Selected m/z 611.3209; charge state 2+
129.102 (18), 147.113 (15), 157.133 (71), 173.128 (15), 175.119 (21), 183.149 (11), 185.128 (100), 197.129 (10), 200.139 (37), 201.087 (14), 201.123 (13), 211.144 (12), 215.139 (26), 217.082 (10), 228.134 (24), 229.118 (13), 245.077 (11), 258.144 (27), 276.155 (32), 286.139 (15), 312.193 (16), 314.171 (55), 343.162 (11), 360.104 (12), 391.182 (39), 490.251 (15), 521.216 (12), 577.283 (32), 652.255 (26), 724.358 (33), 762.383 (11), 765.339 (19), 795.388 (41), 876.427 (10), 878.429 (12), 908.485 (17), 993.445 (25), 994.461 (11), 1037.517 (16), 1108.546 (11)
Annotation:
y1 +K	147.113
y2 +E	276.155
y3 +N(deam)	391.182
y4 +V	490.251
y5 +S	577.283
y6 +F	724.358
y7 +A	795.388
y9 +EI	1037.517
y10 +A	1108.546
b2 +LA	185.128
b3 +E	314.171
y1-H2O	129.102
y2-H2O	258.144
a2	157.133
int AE	201.087
int N(deam)E-CO	217.082
int N(deam)E	245.077
Ranking:
#1 LAEIAFSVN(deam)EK (0.99)
Elemental formula: C55H88N12O19
Calculated mass: 1220.6289 Da
Explained intensity: 59%
Cleavages seen: 10 of 10
Protein: ATP-dependent protease ATPase subunit HslU (hslU, Q1LS58)
Protein's organism: Cupriavidus metallidurans
Precursor neutral mass: 1220.627 Da
Residues the ladder does not order: none

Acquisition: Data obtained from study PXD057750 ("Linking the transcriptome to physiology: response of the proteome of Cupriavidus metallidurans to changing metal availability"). Derived from Cupriavidus metallidurans CH34. The sample: medium: Tris-buffered mineral salt medium with sodium gluconate. Protease used: trypsin. Note that the data were acquired on Orbitrap Exploris 480 with HCD fragmentation.